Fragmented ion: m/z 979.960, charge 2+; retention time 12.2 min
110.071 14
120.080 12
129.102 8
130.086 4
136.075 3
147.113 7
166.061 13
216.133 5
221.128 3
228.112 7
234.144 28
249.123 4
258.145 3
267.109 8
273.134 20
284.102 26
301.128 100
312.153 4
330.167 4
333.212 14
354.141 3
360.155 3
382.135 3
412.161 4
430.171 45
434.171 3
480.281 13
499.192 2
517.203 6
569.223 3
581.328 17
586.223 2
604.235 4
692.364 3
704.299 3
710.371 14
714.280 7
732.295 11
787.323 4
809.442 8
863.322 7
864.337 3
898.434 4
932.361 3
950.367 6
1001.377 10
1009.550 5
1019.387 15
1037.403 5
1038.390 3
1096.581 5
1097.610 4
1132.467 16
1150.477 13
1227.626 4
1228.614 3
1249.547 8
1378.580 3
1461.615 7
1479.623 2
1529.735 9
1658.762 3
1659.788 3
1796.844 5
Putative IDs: {"YHESSQMSSLVETFVSK": "99%"}
PTMs: none | Formula: C85H131N21O30S | Calculated mass: 1957.9091 Da | Intensity explained: 84% | Bonds covered: 16 of 16 | Precursor neutral mass: 1957.905 Da | Residues whose order the peaks leave open: none
Explained peaks: 147.113 -> y1, 234.144 -> y2, 333.212 -> y3, 480.281 -> y4, 581.328 -> y5, 710.371 -> y6, 809.442 -> y7, 1009.550 -> y9, 1096.581 -> y10, 1227.626 -> y11, 1529.735 -> y14, 898.434 -> y16^2, 301.128 -> b2, 430.171 -> b3, 517.203 -> b4, 604.235 -> b5, 732.295 -> b6, 863.322 -> b7, 950.367 -> b8, 1037.403 -> b9, 1150.477 -> b10, 1249.547 -> b11, 1378.580 -> b12, 1479.623 -> b13, 129.102 -> y1-H2O, 130.086 -> y1-NH3, 216.133 -> y2-H2O, 692.364 -> y6-H2O, 412.161 -> b3-H2O, 499.192 -> b4-H2O, 586.223 -> b5-H2O, 714.280 -> b6-H2O, 932.361 -> b8-H2O, 1019.387 -> b9-H2O, 1132.467 -> b10-H2O, 1461.615 -> b13-H2O, 273.134 -> a2, 704.299 -> a6, 221.128 -> TF-CO internal, 249.123 -> TF internal, 267.109 -> HE internal, 312.153 -> VET-H2O internal, 330.167 -> VET internal, 354.141 -> HES internal, 434.171 -> SSQM internal, 110.071 -> immonium H, 120.080 -> immonium F, 136.075 -> immonium Y

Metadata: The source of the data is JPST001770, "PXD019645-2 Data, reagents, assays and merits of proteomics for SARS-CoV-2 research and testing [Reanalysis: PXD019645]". Cleaved with trypsin. Measured on Orbitrap Fusion Lumos.